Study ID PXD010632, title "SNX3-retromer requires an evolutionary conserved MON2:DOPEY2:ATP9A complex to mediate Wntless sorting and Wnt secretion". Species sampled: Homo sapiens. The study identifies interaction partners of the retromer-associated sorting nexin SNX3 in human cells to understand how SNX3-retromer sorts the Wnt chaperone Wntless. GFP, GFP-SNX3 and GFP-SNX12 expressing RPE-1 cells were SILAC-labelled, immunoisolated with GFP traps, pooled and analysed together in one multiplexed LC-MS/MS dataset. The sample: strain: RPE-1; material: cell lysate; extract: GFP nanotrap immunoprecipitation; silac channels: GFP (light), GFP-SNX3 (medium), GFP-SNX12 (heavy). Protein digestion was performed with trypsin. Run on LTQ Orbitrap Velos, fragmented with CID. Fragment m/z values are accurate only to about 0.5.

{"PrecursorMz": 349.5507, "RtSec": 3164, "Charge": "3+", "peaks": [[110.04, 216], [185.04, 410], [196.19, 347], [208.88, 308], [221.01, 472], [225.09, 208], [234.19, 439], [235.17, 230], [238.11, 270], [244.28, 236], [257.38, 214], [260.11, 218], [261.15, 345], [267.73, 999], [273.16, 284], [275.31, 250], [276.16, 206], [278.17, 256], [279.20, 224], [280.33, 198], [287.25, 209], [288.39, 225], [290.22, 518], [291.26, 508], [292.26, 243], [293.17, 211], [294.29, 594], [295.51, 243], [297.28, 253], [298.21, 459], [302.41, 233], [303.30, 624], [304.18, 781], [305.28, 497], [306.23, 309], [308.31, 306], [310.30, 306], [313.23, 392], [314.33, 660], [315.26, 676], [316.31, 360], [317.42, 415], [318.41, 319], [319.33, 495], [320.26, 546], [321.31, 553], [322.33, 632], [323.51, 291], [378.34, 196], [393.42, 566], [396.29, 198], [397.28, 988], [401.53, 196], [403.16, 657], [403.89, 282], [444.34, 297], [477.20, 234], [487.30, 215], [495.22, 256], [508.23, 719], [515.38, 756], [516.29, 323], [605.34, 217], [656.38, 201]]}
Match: QLISAHVLR(+10) - 99%
Elemental formula: C40[13C]6H81N11[15N]4O12
Precursor mass error: +2.9 ppm
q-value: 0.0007
Measured neutral mass: 1045.630 Da
Assigned peaks:
ion	m/z
y4^2	267.73
y3	397.28
y7^2	403.16
y5^2	303.30
y2	298.21
y1	185.04
y5	605.34
H immonium	110.04
b5^2	257.38
b2-NH3	225.09